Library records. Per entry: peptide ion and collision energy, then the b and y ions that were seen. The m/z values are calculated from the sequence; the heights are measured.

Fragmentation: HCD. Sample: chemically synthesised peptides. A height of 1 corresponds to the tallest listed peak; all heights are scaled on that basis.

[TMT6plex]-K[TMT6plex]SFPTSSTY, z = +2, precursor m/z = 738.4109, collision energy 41
510.318|1.00 [b5++],
587.428|0.69 [b1],
553.834|0.60 [b6++],
674.460|0.53 [b2],
182.081|0.48 [y1],
821.529|0.45 [b3],
283.129|0.32 [y2],
459.794|0.26 [b4++],
597.350|0.21 [b7++],
1019.629|0.10 [b5],
655.293|0.08 [y6],
1106.661|0.05 [b6],
647.874|0.03 [b8++],
918.581|0.03 [b4],
1193.693|0.02 [b7]

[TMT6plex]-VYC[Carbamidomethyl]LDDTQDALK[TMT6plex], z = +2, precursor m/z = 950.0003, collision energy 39
560.397|1.00 [y3],
329.239|0.98 [b1],
376.276|0.96 [y1],
995.471|0.46 [b6],
492.302|0.45 [b2],
652.333|0.44 [b3],
880.444|0.41 [b5],
489.360|0.33 [y2],
904.530|0.33 [y6],
624.338|0.23 [y9++],
1339.604|0.22 [b9],
675.424|0.20 [y4],
1019.557|0.19 [y7],
765.417|0.13 [b4],
803.482|0.13 [y5],
1134.584|0.11 [y8],
1096.518|0.09 [b7],
1410.641|0.06 [b10],
1224.577|0.05 [b8],
1247.668|0.05 [y9],
1570.762|0.05 [y11],
1407.699|0.04 [y10],
1523.725|0.02 [b11]

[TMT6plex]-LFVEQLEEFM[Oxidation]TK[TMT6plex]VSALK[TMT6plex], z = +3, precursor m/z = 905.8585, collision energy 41
343.254|1.00 [b1],
490.323|0.96 [b2],
718.434|0.64 [b4],
846.492|0.62 [b5],
376.276|0.55 [y1],
589.391|0.53 [b3],
552.381|0.49 [y6++],
647.429|0.44 [y4],
1088.619|0.29 [b7],
959.576|0.27 [b6],
489.360|0.25 [y2],
560.397|0.22 [y3],
746.497|0.22 [y5],
1217.661|0.20 [b8],
602.905|0.07 [y7++],
1103.755|0.06 [y6],
1364.730|0.06 [b9],
1204.803|0.04 [y7]

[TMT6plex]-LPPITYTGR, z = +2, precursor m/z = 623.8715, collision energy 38
904.489|1.00 [y8],
343.254|0.85 [b1],
452.748|0.27 [y8++],
807.436|0.18 [y7],
175.119|0.14 [y1],
597.299|0.11 [y5],
404.222|0.08 [y7++],
751.492|0.07 [b5],
650.444|0.06 [b4],
440.307|0.05 [b2],
710.383|0.05 [y6],
496.251|0.04 [y4],
232.140|0.03 [y2],
333.188|0.03 [y3],
914.555|0.01 [b6]

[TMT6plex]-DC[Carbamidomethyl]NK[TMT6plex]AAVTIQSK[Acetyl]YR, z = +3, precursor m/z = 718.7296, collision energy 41
559.805|1.00 [b6++],
175.119|0.90 [y1],
524.286|0.69 [b5++],
659.863|0.67 [b8++],
345.197|0.62 [b1],
609.339|0.60 [b7++],
488.768|0.49 [b4++],
937.510|0.43 [y7],
595.320|0.41 [y4],
1107.616|0.31 [y9],
1178.653|0.27 [y10],
723.378|0.25 [y5],
619.271|0.24 [b3],
505.228|0.23 [b2],
1036.579|0.22 [y8],
836.462|0.21 [y6],
338.182|0.18 [y2],
780.434|0.18 [b10++],
508.288|0.15 [y3],
716.405|0.12 [b9++],
1118.603|0.11 [b6],
905.496|0.09 [y13++],
990.535|0.06 [b13++],
1047.566|0.06 [b5],
768.459|0.05 [y11++],
976.529|0.05 [b4],
1217.671|0.05 [b7],
825.480|0.04 [y12++]

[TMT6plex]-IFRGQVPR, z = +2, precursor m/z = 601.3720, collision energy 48
175.119|1.00 [y1],
343.254|0.68 [b1],
272.172|0.65 [y2],
703.445|0.51 [b4],
556.320|0.34 [y5],
490.323|0.33 [b2],
416.256|0.29 [b5++],
831.504|0.19 [b5],
352.226|0.12 [b4++],
646.424|0.11 [b3],
371.240|0.09 [y3],
499.299|0.07 [y4],
465.790|0.06 [b6++],
930.572|0.05 [b6]

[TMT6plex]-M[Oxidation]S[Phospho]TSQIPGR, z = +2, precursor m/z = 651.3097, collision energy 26
570.336|1.00 [y5],
329.193|0.25 [y3],
758.416|0.08 [y7],
973.426|0.07 [b6],
442.277|0.05 [y4],
175.119|0.03 [y1],
657.368|0.03 [y6],
377.206|0.02 [b1],
544.204|0.02 [b2],
860.342|0.02 [b5],
925.414|0.01 [y8]

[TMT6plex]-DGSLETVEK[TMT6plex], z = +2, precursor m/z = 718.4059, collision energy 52
345.197|1.00 [b1],
376.276|0.27 [y1],
489.251|0.24 [b3],
731.377|0.13 [b5],
505.318|0.12 [y2],
402.219|0.09 [b2],
602.335|0.07 [b4],
604.387|0.04 [y3],
832.425|0.03 [b6],
705.434|0.02 [y4]

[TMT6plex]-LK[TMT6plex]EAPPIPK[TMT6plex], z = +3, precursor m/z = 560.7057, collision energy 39
473.328|1.00 [y2],
450.800|0.60 [b4++],
415.281|0.54 [b3++],
499.326|0.40 [b5++],
390.763|0.17 [y5++],
780.518|0.15 [y5],
376.276|0.10 [y1],
604.394|0.10 [b7++],
683.465|0.10 [y4],
900.592|0.10 [b4],
829.555|0.08 [b3],
237.168|0.05 [y2++],
350.760|0.05 [b2++],
547.852|0.05 [b6++],
586.413|0.05 [y3],
343.254|0.04 [b1],
669.431|0.03 [y8++],
700.512|0.02 [b2],
851.555|0.02 [y6],
1207.781|0.02 [b7]

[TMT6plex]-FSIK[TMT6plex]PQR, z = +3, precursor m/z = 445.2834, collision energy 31
467.810|1.00 [b4++],
580.366|0.43 [b6++],
175.119|0.42 [y1],
479.306|0.15 [y6++],
400.230|0.10 [y3],
464.271|0.08 [b2],
377.239|0.05 [b1],
577.355|0.04 [b3],
379.248|0.03 [y4++],
435.790|0.03 [y5++],
516.336|0.02 [b5++],
957.604|0.01 [y6]

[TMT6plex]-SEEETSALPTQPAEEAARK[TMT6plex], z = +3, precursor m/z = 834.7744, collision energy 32
713.896|1.00 [y11++],
1076.531|0.49 [b8],
963.447|0.40 [b7],
550.817|0.37 [y8++],
1100.626|0.30 [y8],
1173.584|0.23 [b9],
770.438|0.21 [y12++],
402.250|0.16 [y5++],
899.997|0.16 [y15++],
704.330|0.14 [b4],
892.410|0.14 [b6],
1426.785|0.14 [y11],
337.729|0.12 [y4++],
376.276|0.12 [y1],
446.245|0.12 [b2],
575.287|0.12 [b3],
805.957|0.12 [y13++],
849.473|0.12 [y14++],
964.518|0.12 [y16++],
805.378|0.09 [b5],
317.202|0.07 [b1],
614.846|0.07 [y9++],
1029.039|0.07 [y17++],
803.494|0.05 [y5],
1064.024|0.05 [b18++],
665.370|0.02 [y10++],
674.451|0.02 [y4],
1003.573|0.02 [y7],
1093.561|0.02 [y18++],
1228.685|0.02 [y9],
1329.732|0.02 [y10],
1402.690|0.02 [b11]

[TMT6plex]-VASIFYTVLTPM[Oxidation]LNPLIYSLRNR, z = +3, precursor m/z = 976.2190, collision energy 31
1324.771|1.00 [b10],
329.239|0.92 [b1],
747.460|0.83 [b5],
1299.709|0.83 [y22++],
600.392|0.75 [b4],
1011.571|0.75 [b7],
1223.724|0.75 [b9],
801.943|0.67 [y13++],
1110.640|0.67 [b8],
910.524|0.58 [b6],
1164.133|0.58 [y19++],
566.335|0.50 [y9++],
1131.663|0.50 [y9],
400.276|0.42 [b2],
487.308|0.42 [b3],
1090.598|0.42 [y18++],
1264.191|0.42 [y21++],
175.119|0.33 [y1],
852.467|0.25 [y14++],
909.009|0.25 [y15++],
958.543|0.25 [y16++],
1009.067|0.25 [y17++],
1220.675|0.25 [y20++],
289.162|0.17 [y2],
623.357|0.17 [y10++],
679.899|0.17 [y11++],
808.442|0.17 [y6],
921.526|0.17 [y7],
1245.706|0.17 [y10],
1602.878|0.17 [y13],
645.379|0.08 [y5]